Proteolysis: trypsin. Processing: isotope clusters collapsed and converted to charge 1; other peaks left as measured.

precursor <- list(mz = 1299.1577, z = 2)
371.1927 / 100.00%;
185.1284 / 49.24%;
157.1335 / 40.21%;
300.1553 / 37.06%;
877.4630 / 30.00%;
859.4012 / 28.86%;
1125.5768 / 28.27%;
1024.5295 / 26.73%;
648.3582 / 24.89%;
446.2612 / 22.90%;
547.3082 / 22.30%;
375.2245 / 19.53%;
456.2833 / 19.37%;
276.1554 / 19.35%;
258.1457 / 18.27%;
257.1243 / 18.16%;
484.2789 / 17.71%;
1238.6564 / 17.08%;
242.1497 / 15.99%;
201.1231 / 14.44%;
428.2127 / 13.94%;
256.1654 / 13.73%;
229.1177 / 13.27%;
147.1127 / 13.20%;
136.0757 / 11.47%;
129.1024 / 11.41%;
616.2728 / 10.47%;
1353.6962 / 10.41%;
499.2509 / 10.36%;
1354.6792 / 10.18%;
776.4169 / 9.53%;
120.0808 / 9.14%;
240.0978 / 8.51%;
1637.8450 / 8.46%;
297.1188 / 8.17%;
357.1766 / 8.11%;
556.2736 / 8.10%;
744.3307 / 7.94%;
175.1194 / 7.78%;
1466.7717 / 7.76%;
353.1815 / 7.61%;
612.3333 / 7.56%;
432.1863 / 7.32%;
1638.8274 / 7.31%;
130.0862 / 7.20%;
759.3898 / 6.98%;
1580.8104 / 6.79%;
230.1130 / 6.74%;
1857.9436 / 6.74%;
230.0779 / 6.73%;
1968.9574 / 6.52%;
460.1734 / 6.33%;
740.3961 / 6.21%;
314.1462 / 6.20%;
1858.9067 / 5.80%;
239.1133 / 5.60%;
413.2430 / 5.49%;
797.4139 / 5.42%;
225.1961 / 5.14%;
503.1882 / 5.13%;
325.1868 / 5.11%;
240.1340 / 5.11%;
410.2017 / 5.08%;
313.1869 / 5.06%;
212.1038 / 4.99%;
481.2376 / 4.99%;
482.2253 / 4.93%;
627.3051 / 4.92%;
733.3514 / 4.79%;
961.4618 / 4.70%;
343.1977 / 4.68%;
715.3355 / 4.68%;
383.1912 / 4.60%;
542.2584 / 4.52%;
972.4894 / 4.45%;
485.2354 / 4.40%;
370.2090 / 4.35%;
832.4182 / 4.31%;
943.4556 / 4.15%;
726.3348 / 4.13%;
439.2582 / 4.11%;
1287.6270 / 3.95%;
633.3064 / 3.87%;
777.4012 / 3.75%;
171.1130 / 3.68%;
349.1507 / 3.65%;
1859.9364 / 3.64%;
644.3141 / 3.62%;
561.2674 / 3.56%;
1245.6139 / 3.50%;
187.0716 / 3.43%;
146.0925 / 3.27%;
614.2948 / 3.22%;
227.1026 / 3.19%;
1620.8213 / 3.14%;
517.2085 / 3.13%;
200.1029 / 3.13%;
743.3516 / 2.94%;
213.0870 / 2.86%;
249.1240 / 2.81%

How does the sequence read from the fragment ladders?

Converting the precursor at m/z 1299.1577 (2+) to neutral mass gives 2596.301 Da.

Start at 19.018 (water plus a proton) and follow the y series from the C-terminus:
y1 147.1127: +128.0949 = K
y2 276.1554: +129.0427 = E
y3 375.2245: +99.0691 = V
y4 446.2612: +71.0367 = A
y5 547.3082: +101.0470 = T
y6 648.3582: +101.0500 = T
y7 776.4169: +128.0587 = Q
y8 877.4630: +101.0461 = T
y9 1024.5295: +147.0665 = F
y10 1125.5768: +101.0473 = T
y11 1238.6564: +113.0796 = L/I
y12 1353.6962: +115.0398 = D
y13 1466.7717: +113.0755 = L/I
y14 1580.8104: +114.0387 = N
y15 1637.8450: +57.0346 = G
Whole peptide (MH+) minus the last y ion: 959.46 = a gap that this step does not resolve

For the b series, read from the N-terminus and start from a proton (1.007):
b2 185.1284: +184.1211 = perhaps A + L/I (order unknown)
b3 256.1654: +71.0370 = A
b4 371.1927: +115.0273 = D
b5 484.2789: +113.0862 = L/I
b6 612.3333: +128.0544 = Q
b7 740.3961: +128.0628 = Q
b8 797.4139: +57.0178 = G

The complement of y 1637.8450 lies 163.06 from b 797.4139: Y

Reading, N- to C-terminus: [184.1211]ADLQQGYGNLDLTFTQTTAVEK (unresolved stretches are given as masses). I and L are not distinguished.

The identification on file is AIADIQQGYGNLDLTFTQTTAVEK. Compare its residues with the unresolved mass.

The gap of 184.1211 is AI, calculated 184.121.
Whole peptide: calculated 2596.302 Da, measured 2596.301.

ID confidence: firm, 99%
Marked peaks: 147.1127 -> y_1; 276.1554 -> y_2; 375.2245 -> y_3; 446.2612 -> y_4; 547.3082 -> y_5; 648.3582 -> y_6; 776.4169 -> y_7; 877.4630 -> y_8; 1024.5295 -> y_9; 1125.5768 -> y_10; 1238.6564 -> y_11; 1353.6962 -> y_12; 1466.7717 -> y_13; 1580.8104 -> y_14; 1637.8450 -> y_15; 185.1284 -> b_2; 256.1654 -> b_3; 371.1927 -> b_4; 484.2789 -> b_5; 612.3333 -> b_6; 740.3961 -> b_7; 797.4139 -> b_8; 129.1024 -> y_1-H2O; 130.0862 -> y_1-NH3; 258.1457 -> y_2-H2O; 759.3898 -> y_7-NH3; 1620.8213 -> y_15-NH3; 1968.9574 -> y_18-NH3; 353.1815 -> b_4-H2O; 943.4556 -> b_9-NH3; 157.1335 -> a_2; 343.1977 -> a_4; 456.2833 -> a_5; 171.1130 -> int. AV; 187.0716 -> int. AD; 201.1231 -> int. DI-CO; 212.1038 -> int. TQ-H2O; 229.1177 -> int. DI; 230.1130 -> int. TQ; 242.1497 -> int. IQ; 249.1240 -> int. TF; 257.1243 -> int. QQ; 300.1553 -> int. IAD; 314.1462 -> int. QQG; 349.1507 -> int. QGY; 357.1766 -> int. DIQ; 370.2090 -> int. IQQ; 428.2127 -> int. ADIQ; 485.2354 -> int. DIQQ; 120.0808 -> imm F; 136.0757 -> imm Y